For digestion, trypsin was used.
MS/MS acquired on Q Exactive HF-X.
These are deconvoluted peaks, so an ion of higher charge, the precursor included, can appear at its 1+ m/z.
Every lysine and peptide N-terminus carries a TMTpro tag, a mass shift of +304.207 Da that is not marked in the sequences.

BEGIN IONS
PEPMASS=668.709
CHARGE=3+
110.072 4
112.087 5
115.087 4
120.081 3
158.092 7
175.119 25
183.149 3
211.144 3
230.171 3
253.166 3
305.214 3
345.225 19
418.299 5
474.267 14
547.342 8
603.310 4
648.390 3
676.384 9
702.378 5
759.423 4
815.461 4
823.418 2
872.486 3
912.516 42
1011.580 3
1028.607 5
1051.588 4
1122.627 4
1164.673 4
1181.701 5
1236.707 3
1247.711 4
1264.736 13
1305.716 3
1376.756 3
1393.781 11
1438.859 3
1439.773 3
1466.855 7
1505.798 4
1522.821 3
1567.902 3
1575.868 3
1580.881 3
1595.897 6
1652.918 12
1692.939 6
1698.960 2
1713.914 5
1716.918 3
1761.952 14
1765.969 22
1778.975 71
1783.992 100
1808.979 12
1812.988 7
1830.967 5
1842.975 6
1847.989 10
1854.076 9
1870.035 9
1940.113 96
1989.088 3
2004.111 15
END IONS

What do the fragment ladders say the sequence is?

Precursor neutral mass is 2003.105 Da (m/z 668.709, charge state 3+).

y ladder as read from the C-terminus, with water plus a proton (19.018) as the base:
y1 175.119: +156.101 = R
y3 345.225: +170.106 = a gap that fits A + V, or G + L/I (order open)
y4 474.267: +129.042 = E
y5 603.310: +129.043 = E
y6 702.378: +99.068 = V
y7 815.461: +113.083 = L/I
y8 912.516: +97.055 = P
y10 1181.701: +269.185 = a gap that fits L/I + R (order open)
Mass difference, last y ion to MH+: 822.41 = unidentified residues

b series (read from the N-terminus; start 1.007, a proton):
b1 418.299: +417.292 = L/I with the terminal +304.21
b2 547.342: +129.043 = E
b3 676.384: +129.042 = E
b4 823.418: +147.034 = M(+15.99)
b(n) 1716.918: +893.500 = unidentified residues
Remaining mass between the last b ion and MH+ - H2O: 269.18 = a gap that fits L/I + R (order open)

The complement of y 345.225 lies 57.02 from b 1716.918: G
The complement of y 175.119 lies 113.08 from b 1716.918: L/I

Putting the steps together: LEEM[Oxidation]<gap 269.185>PLVEEGLR. This is not a full sequence. Read L as L or I.

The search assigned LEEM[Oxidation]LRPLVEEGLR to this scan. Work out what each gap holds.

269.185: LR, 269.185 by calculation
Whole peptide: calculated 2003.105 Da, measured 2003.105.

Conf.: confident, 99%
Peak assignments:
y1	175.119
y3	345.225
y4	474.267
y5	603.310
y6	702.378
y7	815.461
y8	912.516
y10	1181.701
b1	418.299
b2	547.342
b3	676.384
b4	823.418
b12	1716.918
y1-NH3	158.092
y9-NH3	1051.588
y10-NH3	1164.673
y11-CH4SO	1264.736
y12-CH4SO	1393.781
y12-H2O	1439.773
y13-CH4SO	1522.821
b4-CH4SO	759.423
b6-CH4SO	1028.607
b10-CH4SO	1466.855
b11-CH4SO	1595.897
b12-CH4SO	1652.918
b13-NH3	1812.988
a3	648.390
precursor	2004.111
Imm-R-NH3	112.087
whole tag	305.214